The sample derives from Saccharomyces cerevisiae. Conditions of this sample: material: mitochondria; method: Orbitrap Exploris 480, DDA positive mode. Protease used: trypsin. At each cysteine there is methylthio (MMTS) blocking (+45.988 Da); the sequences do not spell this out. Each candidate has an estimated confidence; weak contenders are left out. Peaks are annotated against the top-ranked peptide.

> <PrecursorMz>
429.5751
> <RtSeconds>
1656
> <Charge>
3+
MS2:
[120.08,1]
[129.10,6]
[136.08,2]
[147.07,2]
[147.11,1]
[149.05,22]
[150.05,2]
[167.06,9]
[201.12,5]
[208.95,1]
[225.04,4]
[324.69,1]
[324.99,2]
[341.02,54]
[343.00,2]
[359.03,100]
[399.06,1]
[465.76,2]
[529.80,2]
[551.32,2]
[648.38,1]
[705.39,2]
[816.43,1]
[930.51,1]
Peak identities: 147.11 y1 +K; 551.32 y4 +YQL; 648.38 y5 +P; 324.69 y5^2; 705.39 y6 +G; 930.51 y8 +PQ; 465.76 y8^2; 529.80 y9^2 +K; 129.10 y1-H2O; 816.43 y7-NH3; 201.12 a2; 136.08 Y immonium
Hits:
  DLKPQGPYQLK - 90%
Modifications: none
Elemental formula: C59H95N15O17
Precursor error: +0.3 ppm
Share of listed intensity explained: 12%
Backbone bonds with an ion: 6 of 10
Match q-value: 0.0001
Protein: 5-formyltetrahydrofolate cyclo-ligase (FAU1, P40099)
Residues whose order the peaks leave open: D1-L2, P4-Q5, Y8-L10